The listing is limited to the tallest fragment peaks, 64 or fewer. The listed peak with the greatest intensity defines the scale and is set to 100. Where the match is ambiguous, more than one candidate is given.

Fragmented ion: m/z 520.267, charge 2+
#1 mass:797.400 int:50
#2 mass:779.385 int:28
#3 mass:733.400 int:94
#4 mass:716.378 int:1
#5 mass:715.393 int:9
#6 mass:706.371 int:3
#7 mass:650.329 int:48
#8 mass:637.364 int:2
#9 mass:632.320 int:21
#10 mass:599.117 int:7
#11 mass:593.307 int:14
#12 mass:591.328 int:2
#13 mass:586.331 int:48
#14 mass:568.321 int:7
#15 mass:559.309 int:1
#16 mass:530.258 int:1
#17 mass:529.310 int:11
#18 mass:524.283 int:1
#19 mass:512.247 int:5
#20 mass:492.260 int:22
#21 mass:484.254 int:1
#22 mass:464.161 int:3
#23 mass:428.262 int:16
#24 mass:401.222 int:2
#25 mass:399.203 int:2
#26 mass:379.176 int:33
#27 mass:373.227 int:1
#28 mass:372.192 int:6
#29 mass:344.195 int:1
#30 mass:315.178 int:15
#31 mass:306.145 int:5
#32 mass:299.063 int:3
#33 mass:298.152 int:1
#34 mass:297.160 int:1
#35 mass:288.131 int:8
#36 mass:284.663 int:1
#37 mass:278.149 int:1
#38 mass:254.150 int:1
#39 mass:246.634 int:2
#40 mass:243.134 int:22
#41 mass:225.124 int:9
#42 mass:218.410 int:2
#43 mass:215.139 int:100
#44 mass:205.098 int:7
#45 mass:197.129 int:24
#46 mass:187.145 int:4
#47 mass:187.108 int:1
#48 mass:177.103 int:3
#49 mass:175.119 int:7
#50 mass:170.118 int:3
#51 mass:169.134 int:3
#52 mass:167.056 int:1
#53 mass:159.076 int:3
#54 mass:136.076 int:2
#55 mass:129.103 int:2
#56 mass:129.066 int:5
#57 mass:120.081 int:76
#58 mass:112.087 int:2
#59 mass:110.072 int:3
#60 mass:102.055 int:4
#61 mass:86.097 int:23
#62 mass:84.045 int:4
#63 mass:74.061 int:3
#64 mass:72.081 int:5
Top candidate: EIFGTIGM(ox)R
Confidence: 0.99
Mods: oxidation on M8
Theoretical neutral mass: 1038.5168 Da
Explained intensity: 85%
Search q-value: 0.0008
Species: Homo sapiens
Observed mass: 1038.519 Da
Assigned peaks: 175.12 y1; 379.18 y3; 492.26 y4; 246.63 y4 2+; 593.31 y5; 297.16 y5 2+; 650.33 y6; 797.40 y7; 399.20 y7 2+; 243.13 b2; 315.18 y3-CH4SO; 428.26 y4-CH4SO; 529.31 y5-CH4SO; 586.33 y6-CH4SO; 632.32 y6-H2O; 733.40 y7-CH4SO; 779.39 y7-H2O; 225.12 b2-H2O; 372.19 b3-H2O; 530.26 b5-H2O; 102.06 a1; 215.14 a2; 159.08 internal-GT; 177.10 internal-FG-CO; 205.10 internal-FG; 306.15 internal-FGT; 74.06 T immonium; 84.05 E-H2O immonium; 86.10 L/I immonium; 112.09 R-NH3 immonium; 120.08 F immonium

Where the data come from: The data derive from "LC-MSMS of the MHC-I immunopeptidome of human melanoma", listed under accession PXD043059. The sample derives from Homo sapiens. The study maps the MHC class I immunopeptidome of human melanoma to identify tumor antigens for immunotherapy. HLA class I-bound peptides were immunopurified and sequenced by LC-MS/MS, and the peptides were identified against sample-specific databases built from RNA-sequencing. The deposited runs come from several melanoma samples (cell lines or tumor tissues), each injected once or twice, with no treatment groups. Recorded for this sample: extract: MHC class I immunoprecipitated peptides. The peptides were not produced by a protease digestion step. Data acquired on orbitrap.